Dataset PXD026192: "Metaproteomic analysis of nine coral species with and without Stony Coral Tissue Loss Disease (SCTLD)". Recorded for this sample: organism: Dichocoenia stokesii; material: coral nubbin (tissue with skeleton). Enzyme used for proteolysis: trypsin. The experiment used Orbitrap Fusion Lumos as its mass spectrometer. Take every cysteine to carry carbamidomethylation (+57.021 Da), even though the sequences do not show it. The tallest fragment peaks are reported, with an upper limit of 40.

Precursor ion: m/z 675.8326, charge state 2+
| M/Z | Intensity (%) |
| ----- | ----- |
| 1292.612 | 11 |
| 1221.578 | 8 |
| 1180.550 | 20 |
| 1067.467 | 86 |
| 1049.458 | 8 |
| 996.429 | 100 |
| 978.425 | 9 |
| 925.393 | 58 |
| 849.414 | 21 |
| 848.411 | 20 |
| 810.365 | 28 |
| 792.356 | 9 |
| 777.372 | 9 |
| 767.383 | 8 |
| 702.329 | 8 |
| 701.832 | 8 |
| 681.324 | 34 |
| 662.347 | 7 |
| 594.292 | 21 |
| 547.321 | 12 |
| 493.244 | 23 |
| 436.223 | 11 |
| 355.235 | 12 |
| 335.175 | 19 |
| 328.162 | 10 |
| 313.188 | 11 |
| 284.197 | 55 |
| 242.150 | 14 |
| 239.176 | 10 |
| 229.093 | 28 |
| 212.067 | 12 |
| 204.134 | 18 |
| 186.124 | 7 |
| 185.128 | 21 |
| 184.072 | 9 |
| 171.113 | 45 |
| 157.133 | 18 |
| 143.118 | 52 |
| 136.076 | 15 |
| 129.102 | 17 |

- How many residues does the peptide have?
  The peptide is 14 residues long.

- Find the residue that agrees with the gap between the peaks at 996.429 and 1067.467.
  The separation is 71.038, consistent with alanine (A) at residue mass 71.037.

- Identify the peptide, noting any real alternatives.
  {"GILAADESTGTMGK": "99%"}

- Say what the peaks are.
  129.102 = y1-18, 143.118 = a2, 157.133 = int LA-28, 171.113 = b2, 185.128 = int LA, 186.124 = y2-18, 204.134 = y2, 284.197 = b3, 335.175 = y3, 355.235 = b4, 436.223 = y4, 493.244 = y5, 594.292 = y6, 681.324 = y7, 792.356 = y8-18, 810.365 = y8, 925.393 = y9, 978.425 = y10-18, 996.429 = y10, 1049.458 = y11-18, 1067.467 = y11, 1180.550 = y12

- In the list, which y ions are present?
  y2, y3, y4, y5, y6, y7, y8, y9, y10, y11 and y12.

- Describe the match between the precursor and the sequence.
  The calculated m/z comes out at 675.8321, for an error of +0.7 ppm.

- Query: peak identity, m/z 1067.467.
  The peak at m/z 1067.467 is assigned to y11, which represents the last 11 residues (AADESTGTMGK), charge 1+.